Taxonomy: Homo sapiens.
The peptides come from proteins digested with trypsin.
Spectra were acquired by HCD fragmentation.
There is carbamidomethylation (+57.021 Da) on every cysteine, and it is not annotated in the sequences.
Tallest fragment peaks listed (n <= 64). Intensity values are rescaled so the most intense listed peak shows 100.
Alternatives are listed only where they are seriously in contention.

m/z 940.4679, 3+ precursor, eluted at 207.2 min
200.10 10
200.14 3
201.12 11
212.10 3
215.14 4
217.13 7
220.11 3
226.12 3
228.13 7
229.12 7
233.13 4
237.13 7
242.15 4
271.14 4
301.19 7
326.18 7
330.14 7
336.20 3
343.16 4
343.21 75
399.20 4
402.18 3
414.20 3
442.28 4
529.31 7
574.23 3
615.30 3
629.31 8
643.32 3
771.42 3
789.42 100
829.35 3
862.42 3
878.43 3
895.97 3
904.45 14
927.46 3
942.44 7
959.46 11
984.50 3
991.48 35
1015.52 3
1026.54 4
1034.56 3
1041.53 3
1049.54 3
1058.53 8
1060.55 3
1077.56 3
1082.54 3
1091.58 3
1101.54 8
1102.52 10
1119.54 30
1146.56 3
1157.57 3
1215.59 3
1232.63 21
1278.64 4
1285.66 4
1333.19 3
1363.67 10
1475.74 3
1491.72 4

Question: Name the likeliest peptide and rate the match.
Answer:
1. VENACTK[Carbamyl]LVQAAQMLQSDPYSVPAR, 98%

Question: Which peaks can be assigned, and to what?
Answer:
789.42 y7
343.21 y3
991.48 y9
1119.54 y10
1232.63 y11
904.45 y8
959.46 b8
201.12 a2
1363.67 y12
1102.52 y10-NH3
200.10 QA internal
629.31 b11++
1058.53 b9
1101.54 y10-H2O
229.12 b2
228.13 VQ internal
529.31 y5
942.44 b8-NH3
326.18 y3-NH3
442.28 y4
343.16 b3
271.14 QAA internal
1491.72 y13
242.15 LQ internal
399.20 QAAQ internal
771.42 y7-H2O
574.23 b5
1215.59 y11-NH3
402.18 AAQM internal
414.20 b4
200.14 VQ-CO internal
829.35 b7-NH3

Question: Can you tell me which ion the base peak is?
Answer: At m/z 789.42: y7, corresponding to the last 7 residues (PYSVPAR), charge 1+.

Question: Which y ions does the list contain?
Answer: y3, y4, y5, y7, y8, y9, y10, y11, y12 and y13.

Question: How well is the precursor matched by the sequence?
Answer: Compared with the calculated m/z (940.4653), the error amounts to +2.7 ppm.

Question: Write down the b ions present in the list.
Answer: b2, b3, b4, b5, b8, b9 and b11.